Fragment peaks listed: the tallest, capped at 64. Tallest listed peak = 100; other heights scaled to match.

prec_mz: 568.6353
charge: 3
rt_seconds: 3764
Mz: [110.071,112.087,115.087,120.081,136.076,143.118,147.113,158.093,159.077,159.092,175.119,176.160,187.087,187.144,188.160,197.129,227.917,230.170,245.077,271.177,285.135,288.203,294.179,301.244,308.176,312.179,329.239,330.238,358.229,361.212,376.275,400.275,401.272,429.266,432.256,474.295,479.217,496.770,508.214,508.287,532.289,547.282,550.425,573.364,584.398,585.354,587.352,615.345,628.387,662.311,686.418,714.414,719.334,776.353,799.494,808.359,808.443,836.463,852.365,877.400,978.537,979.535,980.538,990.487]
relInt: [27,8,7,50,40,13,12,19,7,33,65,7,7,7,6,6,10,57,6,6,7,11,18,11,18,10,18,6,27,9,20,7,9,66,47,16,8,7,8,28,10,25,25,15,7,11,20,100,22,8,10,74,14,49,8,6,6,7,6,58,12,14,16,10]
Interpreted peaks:
| m/z | ion |
|---|---|
| 175.119 | y1 +R |
| 288.203 | y2 +I |
| 432.256 | y4 +SG |
| 547.282 | y5 +D |
| 662.311 | y6 +D |
| 719.334 | y7 +G |
| 776.353 | y8 +G |
| 877.400 | y9 +T |
| 990.487 | y10 +I |
| 358.229 | b1 +[TMT6plex]-Q |
| 429.266 | b2 +A |
| 615.345 | b3 +W |
| 714.414 | b4 +V |
| 158.093 | y1-NH3 |
| 271.177 | y2-NH3 |
| 401.272 | a2 |
| 587.352 | a3 |
| 686.418 | a4 |
| 159.077 | internal TG |
| 112.087 | immonium R-NH3 |
| 159.092 | immonium W |
| 230.170 | tag ion |
Proposed sequence: [TMT6plex]-QAWVITGGDDSGIR
Certainty: very strong, 99%
Molecular formula: C71[13C]4H119N20[15N]O24
Theoretical neutral mass: 1702.8841 Da
Precursor error: -0.0 ppm
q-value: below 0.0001
Protein: tRNA (34-2'-O)-methyltransferase regulator WDR6 (WDR6, Q9NNW5)
Organism: Homo sapiens
Observed mass: 1702.884 Da
Residues the ladder does not order: S11-G12

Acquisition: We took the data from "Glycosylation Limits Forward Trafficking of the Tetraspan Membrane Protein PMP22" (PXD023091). The sample was obtained from Homo sapiens. Conditions of this sample: strain: HEK293; material: cell lysate; treatment: anti-myc co-immunoprecipitation (PMP22 bait); extract: anti-myc immunoprecipitate; method: TMT 6-plex, MudPIT LC-MS/MS. The protein sample was treated with trypsin for digestion. The fragments were produced by HCD.